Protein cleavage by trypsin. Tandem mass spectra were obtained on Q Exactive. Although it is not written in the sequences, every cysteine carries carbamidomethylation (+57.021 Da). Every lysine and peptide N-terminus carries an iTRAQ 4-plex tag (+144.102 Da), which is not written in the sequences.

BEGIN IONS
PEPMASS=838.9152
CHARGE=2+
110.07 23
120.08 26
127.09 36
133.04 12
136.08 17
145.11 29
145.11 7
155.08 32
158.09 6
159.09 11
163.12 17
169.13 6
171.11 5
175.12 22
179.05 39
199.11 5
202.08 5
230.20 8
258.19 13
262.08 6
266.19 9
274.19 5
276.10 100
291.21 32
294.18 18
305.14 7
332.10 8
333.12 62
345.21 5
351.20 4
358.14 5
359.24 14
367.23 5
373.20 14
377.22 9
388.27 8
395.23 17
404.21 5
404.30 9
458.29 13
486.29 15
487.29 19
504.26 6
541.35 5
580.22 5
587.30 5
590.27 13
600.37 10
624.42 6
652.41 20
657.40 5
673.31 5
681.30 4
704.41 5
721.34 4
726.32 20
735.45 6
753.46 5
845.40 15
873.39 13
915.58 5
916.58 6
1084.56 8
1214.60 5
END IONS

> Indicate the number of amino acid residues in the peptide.
It has 14 residues.

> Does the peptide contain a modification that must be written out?
None.

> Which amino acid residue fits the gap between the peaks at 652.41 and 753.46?
Here the gap is 101.05, a match for threonine (T) with its residue mass of 101.05.

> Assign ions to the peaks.
m/z 179.05: y1
m/z 276.10: y2
m/z 333.12: y3
m/z 258.19: b1
m/z 359.24: b2
m/z 652.41: b5
m/z 753.46: b6
m/z 1084.56: b9
m/z 735.45: b6-H2O
m/z 1214.60: b10-NH3
m/z 230.20: a1
m/z 624.42: a5
m/z 294.18: internal PPV
m/z 332.10: internal CGN
m/z 395.23: internal TPPV
m/z 120.08: F immonium
m/z 133.04: C(cam) immonium
m/z 145.11: tag ion

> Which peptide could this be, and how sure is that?
ITPPVTCGNFIGPC 0.99

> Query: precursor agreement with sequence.
The theoretical value, m/z 838.9165, yields a relative error of -1.5 ppm.

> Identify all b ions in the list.
b1, b2, b5, b6 and b9.

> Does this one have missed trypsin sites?
Missed sites: 0.

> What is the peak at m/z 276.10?
At m/z 276.10 the ion is y2, which denotes the last 2 residues (PC), charge 1+.